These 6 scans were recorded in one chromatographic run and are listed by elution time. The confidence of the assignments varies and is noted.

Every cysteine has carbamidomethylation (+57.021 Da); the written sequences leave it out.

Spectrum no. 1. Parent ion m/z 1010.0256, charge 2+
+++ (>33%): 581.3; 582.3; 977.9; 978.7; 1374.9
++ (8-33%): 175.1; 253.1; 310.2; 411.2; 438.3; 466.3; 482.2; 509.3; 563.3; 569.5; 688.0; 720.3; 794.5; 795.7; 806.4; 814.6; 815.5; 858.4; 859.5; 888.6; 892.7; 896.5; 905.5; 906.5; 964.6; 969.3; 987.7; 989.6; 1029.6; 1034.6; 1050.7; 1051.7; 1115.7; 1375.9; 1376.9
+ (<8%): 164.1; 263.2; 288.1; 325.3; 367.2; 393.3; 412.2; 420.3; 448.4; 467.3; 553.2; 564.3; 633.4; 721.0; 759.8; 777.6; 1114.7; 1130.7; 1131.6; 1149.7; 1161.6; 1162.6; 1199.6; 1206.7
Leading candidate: VATGHDPQVAGKPQPTLM(+15.99)R (fairly confident)
Precursor neutral mass: 2018.037 Da; Stretches of unproven order: V1-H5, P7-Q8, A10-K12, P13-Q14, P15-M18
Ion assignments: {"y1": 175.1, "a5": 438.3, "b5-H2O": 448.4, "b5": 466.3, "b5 iso1": 467.3, "a6": 553.2, "b6-H2O": 563.3, "b6": 581.3, "b6 iso1": 582.3, "y5": 633.4, "y13(2+)": 720.3, "y14(2+)": 777.6, "b8": 806.4, "y7": 858.4, "b9": 905.5, "b9 iso1": 906.5, "y10": 1114.7, "b12": 1161.6, "b12 iso1": 1162.6}

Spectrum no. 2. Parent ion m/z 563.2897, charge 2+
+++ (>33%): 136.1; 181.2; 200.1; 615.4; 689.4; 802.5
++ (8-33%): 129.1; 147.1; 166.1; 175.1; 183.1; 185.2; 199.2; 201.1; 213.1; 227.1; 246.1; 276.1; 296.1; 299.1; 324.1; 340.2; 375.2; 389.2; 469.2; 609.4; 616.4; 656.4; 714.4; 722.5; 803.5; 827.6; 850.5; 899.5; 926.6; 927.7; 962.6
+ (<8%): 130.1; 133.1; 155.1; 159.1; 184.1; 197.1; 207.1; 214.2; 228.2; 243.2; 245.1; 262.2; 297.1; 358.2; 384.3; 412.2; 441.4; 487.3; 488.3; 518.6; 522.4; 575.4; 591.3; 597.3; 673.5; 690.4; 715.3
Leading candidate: AGM(+15.99)QLSLFSR (fairly confident) / YCINSISLR (doubtful)
The evidence is split between these peptides.
Precursor neutral mass: 1124.565 Da; Stretches of unproven order: A1-G2, L7-F8
Ion assignments, taking the likeliest candidate: {"b2": 129.1, "y1": 175.1, "y2-NH3": 245.1, "y2": 262.2, "b3": 276.1, "y4": 522.4, "y5-H2O": 591.3, "y5": 609.4, "y6": 722.5, "y7": 850.5}

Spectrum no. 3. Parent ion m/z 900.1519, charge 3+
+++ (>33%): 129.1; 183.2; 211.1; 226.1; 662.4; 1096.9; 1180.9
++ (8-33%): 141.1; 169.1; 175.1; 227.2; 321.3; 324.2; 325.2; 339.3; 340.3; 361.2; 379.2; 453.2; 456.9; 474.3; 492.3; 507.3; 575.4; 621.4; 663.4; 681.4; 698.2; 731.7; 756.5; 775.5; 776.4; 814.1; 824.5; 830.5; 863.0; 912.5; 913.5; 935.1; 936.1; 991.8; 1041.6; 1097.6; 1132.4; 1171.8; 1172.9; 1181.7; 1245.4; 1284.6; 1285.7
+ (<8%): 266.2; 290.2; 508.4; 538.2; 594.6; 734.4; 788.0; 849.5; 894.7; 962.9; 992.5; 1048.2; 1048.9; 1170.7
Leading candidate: LPKPAPLLELDVQNEEHLSTLADR (confident)
Precursor neutral mass: 2697.434 Da; Stretches of unproven order: L1-P2, E9-L10, V12-Q13, N14-E15
Ion assignments: {"y1": 175.1, "a2": 183.2, "b2": 211.1, "y2": 290.2, "b3-H2O": 321.3, "b3": 339.3, "y3": 361.2, "y8(2+)": 456.9, "y4": 474.3, "b5": 507.3, "b5 iso1": 508.4, "y5": 575.4, "b11(2+)": 594.6, "y6": 662.4, "y6 iso1": 663.4, "y19(3+)": 731.7, "y13(2+)": 756.5, "y7": 775.5, "y7 iso1": 776.4, "y14(2+)": 814.1, "b8": 830.5, "y8": 912.5, "y8 iso1": 913.5, "y16(2+)": 935.1, "b17(2+)": 962.9, "y17(2+)": 991.8, "y9": 1041.6, "y18(2+)": 1048.2, "y19(2+)": 1096.9, "y20(2+)": 1132.4, "y21-H2O(2+)": 1171.8, "y21(2+)": 1180.9, "y11": 1284.6, "y11 iso1": 1285.7}

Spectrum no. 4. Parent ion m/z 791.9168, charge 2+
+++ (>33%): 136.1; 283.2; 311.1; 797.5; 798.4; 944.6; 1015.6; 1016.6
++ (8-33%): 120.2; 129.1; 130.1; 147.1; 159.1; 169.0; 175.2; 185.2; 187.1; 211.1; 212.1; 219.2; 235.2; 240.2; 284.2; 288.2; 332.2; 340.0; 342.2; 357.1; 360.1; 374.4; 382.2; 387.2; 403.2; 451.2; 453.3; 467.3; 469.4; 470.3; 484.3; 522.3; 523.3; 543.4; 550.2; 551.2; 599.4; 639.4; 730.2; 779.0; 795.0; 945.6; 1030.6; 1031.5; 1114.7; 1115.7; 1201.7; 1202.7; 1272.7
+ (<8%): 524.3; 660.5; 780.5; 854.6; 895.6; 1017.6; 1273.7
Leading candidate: YFASVAFPSEPLVR (confident)
Precursor neutral mass: 1581.819 Da; Stretches of unproven order: Y1-F2, P8-E10, L12-V13
Ion assignments: {"Imm-F": 120.2, "y1": 175.2, "a2": 283.2, "b2": 311.1, "b3": 382.2, "y3": 387.2, "b4-H2O": 451.2, "y4-NH3": 467.3, "b4": 469.4, "y4": 484.3, "b5-H2O": 550.2, "b6": 639.4, "y7-NH3": 780.5, "y7": 797.5, "y7 iso1": 798.4, "y8": 944.6, "y8 iso1": 945.6, "y9": 1015.6, "y9 iso1": 1016.6, "y10": 1114.7, "y10 iso1": 1115.7, "y11": 1201.7, "y12": 1272.7, "y12 iso1": 1273.7}

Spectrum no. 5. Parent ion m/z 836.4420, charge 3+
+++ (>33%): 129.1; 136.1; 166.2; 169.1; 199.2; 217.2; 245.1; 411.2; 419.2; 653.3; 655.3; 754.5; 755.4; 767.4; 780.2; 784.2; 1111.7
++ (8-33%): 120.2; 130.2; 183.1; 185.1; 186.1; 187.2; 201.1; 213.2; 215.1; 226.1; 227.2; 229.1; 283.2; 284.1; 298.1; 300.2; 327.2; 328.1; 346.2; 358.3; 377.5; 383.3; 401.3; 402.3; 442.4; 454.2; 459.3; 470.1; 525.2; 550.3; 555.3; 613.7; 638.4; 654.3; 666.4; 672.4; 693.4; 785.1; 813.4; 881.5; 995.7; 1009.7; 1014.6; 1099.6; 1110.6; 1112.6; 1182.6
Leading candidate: LIPQGQMLVETDAPFLTPHPFR (fairly confident)
Precursor neutral mass: 2506.304 Da; Stretches of unproven order: L1-L8, V9-D12, F15-L16, P18-H19, P20-R22
Ion assignments: {"Imm-F": 120.2, "a2": 199.2, "y5(2+)": 327.2, "y3-H2O": 401.3, "y3": 419.2, "y5": 653.3, "y5 iso1": 654.3, "y6": 754.5, "y6 iso1": 755.4, "b8": 881.5, "y8": 1014.6, "y9": 1111.7, "y9 iso1": 1112.6, "y10": 1182.6}

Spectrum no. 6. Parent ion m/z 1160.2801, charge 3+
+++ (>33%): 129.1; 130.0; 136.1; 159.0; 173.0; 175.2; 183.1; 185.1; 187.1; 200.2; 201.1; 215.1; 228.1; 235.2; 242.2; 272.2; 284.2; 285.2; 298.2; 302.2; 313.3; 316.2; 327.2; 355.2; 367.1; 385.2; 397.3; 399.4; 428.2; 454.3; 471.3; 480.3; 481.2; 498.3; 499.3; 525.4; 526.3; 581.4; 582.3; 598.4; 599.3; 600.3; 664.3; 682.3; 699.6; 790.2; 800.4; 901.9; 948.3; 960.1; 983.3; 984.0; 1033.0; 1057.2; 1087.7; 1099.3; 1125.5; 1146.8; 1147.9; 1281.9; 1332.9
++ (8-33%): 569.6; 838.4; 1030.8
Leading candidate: TLTVTTTVTPSTAAAVPLSYGYHPYFTIPGVPR (tentative)
Precursor neutral mass: 3477.818 Da
Ion assignments: {"Imm-Y": 136.1, "y1": 175.2, "a2": 187.1, "b2": 215.1, "y2": 272.2, "b3": 316.2, "y4": 428.2, "y5": 525.4, "y10": 1146.8}

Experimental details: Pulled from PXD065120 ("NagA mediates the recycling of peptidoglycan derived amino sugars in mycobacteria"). Material from Mycolicibacterium smegmatis was analysed. Digest: trypsin. Instrument of acquisition: Orbitrap Fusion. Fragment tolerance: 0.5 m/z.